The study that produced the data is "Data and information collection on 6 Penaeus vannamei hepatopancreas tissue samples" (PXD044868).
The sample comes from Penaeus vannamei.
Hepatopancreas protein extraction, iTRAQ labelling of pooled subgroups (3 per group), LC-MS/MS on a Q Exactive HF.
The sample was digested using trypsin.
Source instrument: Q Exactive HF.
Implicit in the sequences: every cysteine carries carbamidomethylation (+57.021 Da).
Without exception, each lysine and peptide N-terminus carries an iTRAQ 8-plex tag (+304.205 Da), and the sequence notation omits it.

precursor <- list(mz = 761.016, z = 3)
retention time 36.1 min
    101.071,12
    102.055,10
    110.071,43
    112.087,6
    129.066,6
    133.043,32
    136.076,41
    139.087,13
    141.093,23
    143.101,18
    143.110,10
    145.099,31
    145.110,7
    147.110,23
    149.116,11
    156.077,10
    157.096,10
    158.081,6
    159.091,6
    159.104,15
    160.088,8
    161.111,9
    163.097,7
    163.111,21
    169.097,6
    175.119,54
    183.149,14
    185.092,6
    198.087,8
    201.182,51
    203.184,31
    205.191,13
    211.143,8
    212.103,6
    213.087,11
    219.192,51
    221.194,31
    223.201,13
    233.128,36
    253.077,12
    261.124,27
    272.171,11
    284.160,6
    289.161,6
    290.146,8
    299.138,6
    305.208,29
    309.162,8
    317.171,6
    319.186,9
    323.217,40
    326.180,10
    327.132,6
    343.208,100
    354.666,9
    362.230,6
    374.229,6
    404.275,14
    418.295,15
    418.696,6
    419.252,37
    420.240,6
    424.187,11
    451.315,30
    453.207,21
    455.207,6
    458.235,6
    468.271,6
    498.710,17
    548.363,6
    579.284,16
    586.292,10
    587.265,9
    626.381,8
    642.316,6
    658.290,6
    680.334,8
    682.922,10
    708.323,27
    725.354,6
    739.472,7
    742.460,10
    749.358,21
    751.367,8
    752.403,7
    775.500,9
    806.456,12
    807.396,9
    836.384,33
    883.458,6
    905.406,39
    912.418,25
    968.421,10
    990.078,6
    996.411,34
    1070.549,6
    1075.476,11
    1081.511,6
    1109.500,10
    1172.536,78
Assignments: 175.119: y1 | 343.208: y3 | 458.235: y4 | 586.292: y5 | 749.358: y6 | 912.418: y7 | 1075.476: y8 | 1172.536: y9 | 419.252: b1 | 579.284: b2 | 708.323: b3 | 836.384: b4 | 996.411: b5 | 1109.500: b6 | 326.180: y3-NH3 | 680.334: a3 | 968.421: a5 | 424.187: int(PYY) | 101.071: imm Q | 102.055: imm E | 112.087: imm R-NH3 | 133.043: imm C(cam) | 136.076: imm Y
Candidate peptides:
  NCEQCIPYYYQDPAR	secure
Mods: only the fixed ones; Chemical formula: C92[13C]7H145N26[15N]O31S2; Calculated mass: 2280.0246 Da; Bond coverage: 13 of 14; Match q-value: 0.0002; Protein match: Laminin subunit beta-1 (C7M84_007646, A0A423TBN1); Protein positions: 303-317; Neutral mass: 2280.026 Da; Residues the ladder does not order: P13-A14